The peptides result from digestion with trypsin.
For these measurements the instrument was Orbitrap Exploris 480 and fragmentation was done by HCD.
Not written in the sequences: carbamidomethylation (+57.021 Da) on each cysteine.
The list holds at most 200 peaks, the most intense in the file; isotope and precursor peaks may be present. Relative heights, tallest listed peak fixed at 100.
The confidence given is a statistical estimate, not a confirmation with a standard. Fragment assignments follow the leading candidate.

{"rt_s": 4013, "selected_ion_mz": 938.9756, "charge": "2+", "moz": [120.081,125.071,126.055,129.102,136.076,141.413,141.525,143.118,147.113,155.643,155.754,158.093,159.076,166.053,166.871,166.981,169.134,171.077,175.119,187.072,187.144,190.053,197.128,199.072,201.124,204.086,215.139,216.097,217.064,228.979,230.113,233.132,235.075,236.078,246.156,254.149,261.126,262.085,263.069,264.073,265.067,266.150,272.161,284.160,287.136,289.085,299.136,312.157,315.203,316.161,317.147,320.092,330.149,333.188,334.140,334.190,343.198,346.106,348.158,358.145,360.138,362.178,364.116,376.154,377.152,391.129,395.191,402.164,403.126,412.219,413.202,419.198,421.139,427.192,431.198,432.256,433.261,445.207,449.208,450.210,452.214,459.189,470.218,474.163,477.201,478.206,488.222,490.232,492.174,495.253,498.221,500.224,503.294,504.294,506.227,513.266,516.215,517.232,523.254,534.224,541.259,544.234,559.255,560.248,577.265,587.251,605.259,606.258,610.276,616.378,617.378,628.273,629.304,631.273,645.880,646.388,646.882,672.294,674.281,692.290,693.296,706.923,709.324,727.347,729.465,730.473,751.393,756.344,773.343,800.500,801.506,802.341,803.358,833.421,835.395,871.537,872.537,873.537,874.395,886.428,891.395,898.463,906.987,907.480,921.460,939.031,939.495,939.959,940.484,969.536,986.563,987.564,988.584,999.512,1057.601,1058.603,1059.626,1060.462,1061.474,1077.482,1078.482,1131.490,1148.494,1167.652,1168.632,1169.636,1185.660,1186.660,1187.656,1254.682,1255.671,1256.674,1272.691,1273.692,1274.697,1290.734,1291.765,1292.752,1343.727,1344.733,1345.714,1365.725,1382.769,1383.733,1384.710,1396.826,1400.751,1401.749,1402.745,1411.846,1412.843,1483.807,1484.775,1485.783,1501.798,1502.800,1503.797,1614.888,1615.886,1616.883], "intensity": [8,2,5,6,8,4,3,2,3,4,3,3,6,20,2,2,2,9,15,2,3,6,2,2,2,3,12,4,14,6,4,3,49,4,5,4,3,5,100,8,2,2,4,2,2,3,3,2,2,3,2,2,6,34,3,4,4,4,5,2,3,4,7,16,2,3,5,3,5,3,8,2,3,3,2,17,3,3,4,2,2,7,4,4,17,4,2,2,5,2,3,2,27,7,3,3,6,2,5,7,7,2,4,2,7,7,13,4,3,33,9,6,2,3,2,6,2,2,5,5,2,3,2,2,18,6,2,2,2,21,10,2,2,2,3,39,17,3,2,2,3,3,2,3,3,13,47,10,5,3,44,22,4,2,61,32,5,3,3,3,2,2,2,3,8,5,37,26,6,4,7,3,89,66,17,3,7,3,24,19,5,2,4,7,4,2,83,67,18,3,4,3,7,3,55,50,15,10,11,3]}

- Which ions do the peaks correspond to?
  - 263.07: b2
- 1272.69: y13
- 1400.75: y15
- 1401.75: y15 M+1
- 1273.69: y13 M+1
- 1057.60: y11
- 1501.80: y16
- 1502.80: y16 M+1
- 235.08: a2
- 986.56: y10
- 871.54: y9
- 1185.66: y12
- 333.19: y3
- 616.38: y6
- 1058.60: y11 M+1
- 503.29: y5
- 1186.66: y12 M+1
- 1343.73: y14
- 987.56: y10 M+1
- 800.50: y8
- 1344.73: y14 M+1
- 1402.75: y15 M+2
- 729.47: y7
- 432.26: y4
- 477.20: b4
- 1274.70: y13 M+2
- 872.54: y9 M+1
- 376.15: b3
- 1503.80: y16 M+2
- 175.12: y1
- 605.26: b6
- 215.14: int(IT)
- 1615.89: y17 M+1
- 801.51: y8 M+1
- 1614.89: y17
- 617.38: y6 M+1
- 264.07: b2 M+1
- 1168.63: y12-NH3
- 413.20: b4-CH4SO
- 577.27: a6
- 587.25: b6-H2O
- 534.22: b5
- 1484.78: y16-NH3
- 541.26: b6-CH4SO
- 1255.67: y13-NH3
- 1383.73: y15-NH3
- 504.29: y5 M+1
- 459.19: b4-H2O
- 1187.66: y12 M+2
- 516.22: b5-H2O
- 159.08: int(TG)
- 730.47: y7 M+1
- 348.16: a3
- 1169.64: y12-NH3 M+1
- 246.16: y2
- 674.28: b7-H2O
- 692.29: b7
- 230.11: int(TGA)
- 272.16: int(ITG)
- 334.19: y3 M+1
- 449.21: a4
- 216.10: int(SQ)
- 606.26: b6 M+1
- 236.08: a2 M+1
- 343.20: int(ITGA)
- 254.15: int(ITG-H2O)
- 478.21: b4 M+1
- 1254.68: y13-H2O
- 158.09: y1-NH3
- 402.16: int(SQAD)
- 433.26: y4 M+1
- 1167.65: y12-H2O
- 233.13: int(M[Oxidation]I-CO)
- 1616.88: y17 M+2
- 261.13: int(M[Oxidation]I)
- 187.14: int(IT-CO)
- 1256.67: y13-NH3 M+1
- 1485.78: y16-NH3 M+1
- 506.23: a5
- 316.16: y3-NH3
- 969.54: y10-NH3
- 891.40: b9
- 873.54: y9 M+2
- 358.15: b3-H2O
- 197.13: int(IT-H2O)
- 312.16: b3-CH4SO
- 317.15: int(TGAS)
- 1148.49: b12
- 450.21: a4 M+1
- 802.34: b8-H2O
- 199.07: b2-CH4SO
- 693.30: b7 M+1
- 187.07: int(AD)
- 287.14: int(ASQ)
- 419.20: int(M[Oxidation]ITG)

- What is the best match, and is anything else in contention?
  N[Deamidated]M[Oxidation]ITGASQADAAILAVSAR (very high, 99%)

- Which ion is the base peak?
  Assignment for m/z 263.069: b2, i.e. the first 2 residues (NM), charge 1+.

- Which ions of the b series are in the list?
  b2, b3, b4, b5, b6, b7, b9 and b12.

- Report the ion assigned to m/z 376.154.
  m/z 376.154, ion b3, the first 3 residues (NMI), charge 1+.

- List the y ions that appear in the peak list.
  y1, y2, y3, y4, y5, y6, y7, y8, y9, y10, y11, y12, y13, y14, y15, y16 and y17.